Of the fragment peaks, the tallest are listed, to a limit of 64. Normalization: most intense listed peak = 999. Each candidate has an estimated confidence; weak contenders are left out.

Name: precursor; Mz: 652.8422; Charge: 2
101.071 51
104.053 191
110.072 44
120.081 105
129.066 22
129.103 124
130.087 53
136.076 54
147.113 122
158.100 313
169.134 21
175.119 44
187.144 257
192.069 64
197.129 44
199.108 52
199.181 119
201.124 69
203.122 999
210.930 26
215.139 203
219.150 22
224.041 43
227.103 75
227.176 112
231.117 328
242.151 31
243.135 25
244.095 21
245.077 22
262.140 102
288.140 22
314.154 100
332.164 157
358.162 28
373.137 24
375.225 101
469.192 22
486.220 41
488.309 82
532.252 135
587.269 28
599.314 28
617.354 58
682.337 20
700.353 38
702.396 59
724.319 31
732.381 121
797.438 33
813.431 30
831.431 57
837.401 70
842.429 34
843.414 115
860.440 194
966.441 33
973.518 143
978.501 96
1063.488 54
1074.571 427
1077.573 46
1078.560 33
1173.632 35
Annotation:
- 147.113: y1 +K
- 262.140: y2 +D
- 375.225: y3 +L
- 488.309: y4 +L
- 617.354: y5 +E
- 732.381: y6 +D
- 860.440: y7 +Q
- 973.518: y8 +L
- 1074.571: y9 +T
- 1173.632: y10 +V
- 231.117: b2 +MV
- 332.164: b3 +T
- 129.103: y1-H2O
- 130.087: y1-NH3
- 842.429: y7-H2O
- 843.414: y7-NH3
- 314.154: b3-H2O
- 203.122: a2
- 187.144: int(TL-CO)
- 197.129: int(TL-H2O)
- 199.181: int(LL-CO)
- 201.124: int(VT)
- 215.139: int(TL)
- 227.176: int(LL)
- 242.151: int(LQ)
- 243.135: int(EL)
- 244.095: int(QD)
- 245.077: int(DE)
- 358.162: int(DEL)
- 373.137: int(QDE)
- 486.220: int(LQDE)
- 101.071: imm. Q
- 104.053: imm. M
Suggested sequence: MVTLQDELLDK
ID confidence: 0.99
Alternatives: none found
Modified residues: none | Formula: C56H97N13O20S | Calculated monoisotopic mass: 1303.6694 Da | Precursor mass error: +0.4 ppm | Explained intensity: 72% | Bonds covered: 10 of 10 | From protein: Flagellar hook-associated protein 1 (flgK, P39810) | Species: Bacillus subtilis | Neutral mass: 1303.670 Da

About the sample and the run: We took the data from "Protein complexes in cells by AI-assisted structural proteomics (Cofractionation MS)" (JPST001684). Origin (species): Bacillus subtilis subsp. subtilis str. 168. Recorded for this sample: strain: 168. Enzymatic digestion was performed using trypsin. Acquired on Q Exactive.